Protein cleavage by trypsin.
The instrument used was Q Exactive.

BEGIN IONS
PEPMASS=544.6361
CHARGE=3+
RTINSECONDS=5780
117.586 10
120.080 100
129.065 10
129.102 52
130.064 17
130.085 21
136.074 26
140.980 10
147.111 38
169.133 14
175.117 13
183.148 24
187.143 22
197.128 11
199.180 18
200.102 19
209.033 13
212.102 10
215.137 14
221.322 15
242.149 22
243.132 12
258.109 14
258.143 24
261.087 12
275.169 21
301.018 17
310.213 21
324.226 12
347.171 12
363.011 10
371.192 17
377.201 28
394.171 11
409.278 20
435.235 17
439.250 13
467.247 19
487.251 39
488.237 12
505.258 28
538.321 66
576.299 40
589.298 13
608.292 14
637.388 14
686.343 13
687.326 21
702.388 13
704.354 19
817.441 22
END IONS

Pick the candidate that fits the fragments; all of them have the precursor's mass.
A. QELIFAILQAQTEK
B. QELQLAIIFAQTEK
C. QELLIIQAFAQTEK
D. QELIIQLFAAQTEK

Choice A, QELIFAILQAQTEK. Looking at matched b and y ions, we get 9 for A, 6 for B, 6 for C and 6 for D.

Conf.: confident, 99%
Ions assigned:
| m/z | ion |
|---|---|
| 120.080 | F immonium |
| 129.102 | y1-H2O |
| 130.085 | y1-NH3 |
| 147.111 | y1 |
| 200.102 | int(QA) |
| 215.137 | int(EL-CO) |
| 242.149 | int(LQ) |
| 243.132 | int(EL) |
| 258.109 | b2 |
| 258.143 | y2-H2O |
| 371.192 | b3 |
| 377.201 | y3 |
| 467.247 | b4-NH3 |
| 487.251 | y4-H2O |
| 488.237 | y4-NH3 |
| 505.258 | y4 |
| 576.299 | y5 |
| 686.343 | y6-H2O |
| 687.326 | y6-NH3 |
| 702.388 | b6 |
| 704.354 | y6 |
| 817.441 | y7 |